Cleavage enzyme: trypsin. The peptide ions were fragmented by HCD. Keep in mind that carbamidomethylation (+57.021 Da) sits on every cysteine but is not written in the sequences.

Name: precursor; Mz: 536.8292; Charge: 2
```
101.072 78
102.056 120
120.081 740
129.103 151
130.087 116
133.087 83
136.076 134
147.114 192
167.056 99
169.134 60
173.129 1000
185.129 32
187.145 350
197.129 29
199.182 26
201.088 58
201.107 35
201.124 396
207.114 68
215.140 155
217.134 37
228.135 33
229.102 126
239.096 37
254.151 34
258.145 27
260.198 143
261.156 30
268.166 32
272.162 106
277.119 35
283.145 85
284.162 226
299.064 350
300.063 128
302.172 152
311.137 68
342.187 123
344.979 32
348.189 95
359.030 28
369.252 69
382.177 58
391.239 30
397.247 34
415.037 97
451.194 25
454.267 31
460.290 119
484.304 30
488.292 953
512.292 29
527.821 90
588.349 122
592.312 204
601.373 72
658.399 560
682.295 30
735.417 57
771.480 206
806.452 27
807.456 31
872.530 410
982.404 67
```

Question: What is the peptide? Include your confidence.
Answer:
- SLTLGIPMLK - high

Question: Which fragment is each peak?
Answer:
129.103: y1-18
130.087: y1-17
147.114: y1
173.129: a2
187.145: int(LT-28)
197.129: int(LT-18)
201.107: int(PM-28)
201.124: b2
215.140: int(LT)
229.102: int(PM)
254.151: int(TLG-18)
260.198: y2
268.166: int(GIP)
272.162: int(TLG)
284.162: b3-18
302.172: b3
342.187: int(IPM)
391.239: y3
397.247: b4-18
454.267: b5-18
484.304: y9-18^2
488.292: y4
527.821: precursor-18^2
601.373: y5
658.399: y6
771.480: y7
872.530: y8

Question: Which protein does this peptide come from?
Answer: Sodium/bile acid cotransporter 7 (SLC10A7, Q0GE19), residues 279 to 288.

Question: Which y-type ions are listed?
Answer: y1, y2, y3, y4, y5, y6, y7 and y8.